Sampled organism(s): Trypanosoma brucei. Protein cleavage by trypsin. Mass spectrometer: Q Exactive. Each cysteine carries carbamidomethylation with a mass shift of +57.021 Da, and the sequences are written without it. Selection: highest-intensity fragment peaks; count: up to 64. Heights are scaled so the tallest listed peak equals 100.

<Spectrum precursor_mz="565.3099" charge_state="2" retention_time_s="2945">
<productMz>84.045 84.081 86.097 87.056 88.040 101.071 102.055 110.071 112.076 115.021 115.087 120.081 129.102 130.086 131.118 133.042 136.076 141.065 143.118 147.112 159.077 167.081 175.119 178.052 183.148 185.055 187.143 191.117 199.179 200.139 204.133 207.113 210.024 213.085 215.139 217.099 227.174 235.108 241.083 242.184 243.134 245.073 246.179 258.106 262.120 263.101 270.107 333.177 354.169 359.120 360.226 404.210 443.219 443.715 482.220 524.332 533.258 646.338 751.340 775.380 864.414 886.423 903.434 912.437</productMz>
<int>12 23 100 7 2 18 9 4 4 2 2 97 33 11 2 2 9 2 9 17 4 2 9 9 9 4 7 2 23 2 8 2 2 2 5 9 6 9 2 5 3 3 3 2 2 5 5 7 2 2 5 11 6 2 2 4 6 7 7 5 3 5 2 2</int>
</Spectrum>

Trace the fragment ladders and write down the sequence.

The precursor sits at m/z 565.3099 with charge 2+, so the neutral mass is 1128.605 Da.

y ladder as read from the C-terminus, with water plus a proton (19.018) as the base:
y1 147.112: +128.094 = K
y 333.177: +186.065 = maybe W, or A + D, or E + G; order not shown
y 404.210: +71.033 = A
y 533.258: +129.048 = E
y 646.338: +113.080 = L/I
y 775.380: +129.042 = E
y 903.434: +128.054 = Q
Intact peptide (MH+) less the final y ion: 226.18 = a gap consistent with L/I + L/I

Partial sequence: [226.18 Da]QELEA[186.065 Da]K. L = Leu or Ile.

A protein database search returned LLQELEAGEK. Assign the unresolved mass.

LL accounts for the 226.18 gap (calc. 226.168).
GE accounts for the 186.065 gap (calc. 186.064).
Its calculated mass is 1128.603 Da, and the precursor gives 1128.605.

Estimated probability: 99%
Fragment ions: Imm-E-H2O at 84.045; Imm-K-NH3 at 84.081; Imm-L/I at 86.097; Imm-Q at 101.071; Imm-E at 102.055; y1-H2O at 129.102; y1-NH3 at 130.086; y1 at 147.112; a2 at 199.179; b2 at 227.174; internal EAG at 258.106; y3 at 333.177; y4 at 404.210; y8-H2O++ at 443.219; y8-NH3++ at 443.715; y5 at 533.258; y6 at 646.338; y7 at 775.380; y8-NH3 at 886.423; y8 at 903.434